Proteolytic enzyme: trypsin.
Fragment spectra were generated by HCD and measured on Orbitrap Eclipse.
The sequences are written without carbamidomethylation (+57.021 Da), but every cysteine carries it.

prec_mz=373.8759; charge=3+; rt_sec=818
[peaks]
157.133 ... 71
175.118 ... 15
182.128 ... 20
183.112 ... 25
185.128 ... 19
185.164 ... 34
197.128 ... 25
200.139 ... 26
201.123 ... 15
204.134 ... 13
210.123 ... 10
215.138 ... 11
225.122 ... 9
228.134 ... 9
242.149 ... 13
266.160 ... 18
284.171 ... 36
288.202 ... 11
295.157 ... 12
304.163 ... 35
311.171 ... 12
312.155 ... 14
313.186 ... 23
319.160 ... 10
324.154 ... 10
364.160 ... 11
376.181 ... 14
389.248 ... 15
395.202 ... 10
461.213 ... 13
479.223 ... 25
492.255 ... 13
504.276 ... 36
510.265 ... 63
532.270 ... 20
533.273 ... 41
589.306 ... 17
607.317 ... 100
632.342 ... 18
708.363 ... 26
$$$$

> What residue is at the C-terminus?
Lysine [K].

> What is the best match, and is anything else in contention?
- ALQVTPPEHK, 0.99

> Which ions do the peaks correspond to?
284.171 y2 +HK | 510.265 y4 +PE | 607.317 y5 +P | 304.163 y5^2 | 708.363 y6 +T | 185.128 b2 +AL | 313.186 b3 +Q | 266.160 y2-H2O | 395.202 y3-H2O | 492.255 y4-H2O | 589.306 y5-H2O | 295.157 y5-H2O^2 | 157.133 a2 | 183.112 int VT-H2O | 200.139 int QV-CO | 201.123 int VT | 228.134 int QV | 242.149 int LQ | 324.154 int PPE | 364.160 int PEH | 461.213 int PPEH

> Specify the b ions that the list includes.
b2 and b3.